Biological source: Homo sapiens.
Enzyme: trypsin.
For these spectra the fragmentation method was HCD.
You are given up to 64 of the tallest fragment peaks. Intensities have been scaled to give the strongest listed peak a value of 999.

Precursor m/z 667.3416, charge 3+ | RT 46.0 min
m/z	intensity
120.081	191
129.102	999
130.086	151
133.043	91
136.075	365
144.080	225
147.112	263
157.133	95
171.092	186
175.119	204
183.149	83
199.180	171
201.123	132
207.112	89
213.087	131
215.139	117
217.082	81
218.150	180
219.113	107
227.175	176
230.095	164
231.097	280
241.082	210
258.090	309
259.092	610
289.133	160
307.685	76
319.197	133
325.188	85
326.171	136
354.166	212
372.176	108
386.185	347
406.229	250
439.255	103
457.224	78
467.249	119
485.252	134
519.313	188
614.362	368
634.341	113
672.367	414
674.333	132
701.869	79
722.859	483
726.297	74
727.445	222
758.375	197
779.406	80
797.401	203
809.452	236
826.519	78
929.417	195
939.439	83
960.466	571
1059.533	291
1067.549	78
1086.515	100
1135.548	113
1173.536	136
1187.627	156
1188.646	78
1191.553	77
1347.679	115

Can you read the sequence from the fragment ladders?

Since the precursor at m/z 667.3416 has charge 3+, its neutral mass is 1999.003 Da.

y ladder as read from the C-terminus, with water plus a proton (19.018) as the base:
y1 147.112: +128.094 = K
y2 218.150: +71.038 = A
y3 319.197: +101.047 = T
y4 406.229: +87.032 = S
y5 519.313: +113.084 = L/I
y6 634.341: +115.028 = D
y7 797.401: +163.060 = Y
y8 960.466: +163.065 = Y
y9 1059.533: +99.067 = V
y10 1187.627: +128.094 = K
Gap from the last y ion to MH+: 812.38 = a gap, left open

b ladder (N-terminus first), start = proton (1.007):
b2 259.092: +258.085 = tentatively E + E
b3 372.176: +113.084 = L/I

b 372.176 plus y 1187.627 differs from the neutral mass plus two protons by 441.21 = a gap, left open

That gives [258.085 Da]L[441.21 Da]KVYYDLSTAK; these steps do not settle the rest. Any L could be I.

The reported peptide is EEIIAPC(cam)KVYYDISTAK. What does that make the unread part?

EE weighs 258.085, for the gap of 258.085.
IAPC(cam) weighs 441.205, for the gap of 441.21.
Peptide mass: 1998.997 Da (calculated).

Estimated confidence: 0.99
Identified fragments:
129.102	y1-H2O+
259.092	b2+
960.466	y8+
722.859	y12++
136.075	Y immonium
386.185	int. PC(cam)K
258.090	int. PC(cam)
1059.533	y9+
231.097	a2+
147.112	y1+
406.229	y4+
354.166	b3-H2O+
241.082	b2-H2O+
797.401	y7+
758.375	y13++
519.313	y5+
218.150	y2+
227.175	int. II
199.180	int. II-CO
230.095	int. PC(cam)-CO
289.133	int. C(cam)K
1187.627	y10+
130.086	y1-NH3+
485.252	int. PC(cam)KV
319.197	y3+
201.123	y2-NH3+
674.333	y11++
467.249	b4-H2O+
634.341	y6+
372.176	b3+
133.043	C(cam) immonium
457.224	int. APC(cam)K
Probable co-eluting peptide: KGEVQEEEPFVLPLTQR (3+), giving y1+ 175.119, y5+ 614.362, y6+ 727.445, b8+ 929.417, b10+ 1173.536